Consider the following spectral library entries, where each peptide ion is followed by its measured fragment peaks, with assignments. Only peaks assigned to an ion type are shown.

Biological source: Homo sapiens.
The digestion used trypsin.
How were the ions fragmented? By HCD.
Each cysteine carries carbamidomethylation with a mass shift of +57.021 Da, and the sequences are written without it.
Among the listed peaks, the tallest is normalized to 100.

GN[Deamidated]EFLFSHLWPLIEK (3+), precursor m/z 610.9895
102.056 <51.4> = immonium E
110.071 <20.3> = immonium H
120.081 <85.3> = immonium F
129.102 <26.4> = y1-H2O
147.113 <30.7> = y1
159.091 <23.7> = immonium W
173.056 <100.0> = b2
217.082 <24.6> = internal N[Deamidated]E-CO
233.164 <53.4> = internal FL-CO
245.076 <29.0> = internal N[Deamidated]E
258.145 <38.3> = y2-H2O
261.159 <24.4> = internal FL
274.102 <47.9> = a3
276.156 <36.4> = y2
302.099 <45.0> = b3
389.241 <26.3> = y3
518.301 <30.2> = y8^2+
561.818 <23.1> = y9^2+
599.377 <92.4> = y5
635.351 <52.7> = y10^2+
691.895 <63.6> = y11^2+
765.429 <96.9> = y12^2+
785.457 <64.6> = y6
898.533 <38.3> = y7
1269.712 <21.9> = y10
Est. probability: 99%

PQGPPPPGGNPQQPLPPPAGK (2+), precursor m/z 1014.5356
127.086 <5.8> = internal GP-CO
155.081 <8.7> = internal GP
167.118 <4.7> = internal PP-CO
195.113 <6.1> = internal PP
226.119 <9.7> = b2
252.134 <5.0> = internal GPP
266.114 <4.8> = b3-NH3
283.140 <10.6> = b3
354.178 <5.8> = internal PQQ
363.200 <5.3> = internal PPPA
372.224 <16.4> = y4
380.193 <6.9> = b4
469.277 <44.7> = y5
477.245 <6.6> = b5
566.330 <100.0> = y6
824.943 <5.5> = y17^2+
899.434 <15.1> = b10
1124.545 <3.8> = b12
1129.638 <6.2> = y11
1252.598 <6.7> = b13
1454.773 <6.1> = y15
1462.738 <7.5> = b15
1551.825 <8.5> = y16
1648.884 <7.0> = y17
Est. probability: 99%

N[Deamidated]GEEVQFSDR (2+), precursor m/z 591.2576
101.071 <19.3> = immonium Q
102.055 <43.0> = immonium E
145.061 <24.2> = a2
158.092 <7.1> = y1-NH3
173.056 <33.2> = b2
175.119 <51.7> = y1
187.071 <16.6> = internal GE
241.082 <12.6> = internal EE-H2O
259.093 <18.7> = internal EE
273.119 <6.8> = y2-NH3
274.103 <12.4> = a3
284.088 <15.6> = b3-H2O
302.098 <48.2> = b3
316.114 <9.2> = internal GEE
360.151 <7.4> = y3-NH3
377.178 <29.0> = y3
403.146 <8.5> = a4
413.130 <15.6> = b4-H2O
431.140 <26.6> = b4
507.219 <7.1> = y4-NH3
524.246 <65.4> = y4
634.294 <15.1> = y5-H2O
635.278 <29.6> = y5-NH3
652.305 <100.0> = y5
751.374 <82.6> = y6
862.407 <13.2> = y7-H2O
880.417 <56.5> = y7
1009.460 <8.3> = y8
1066.480 <11.3> = y9
Est. probability: 99%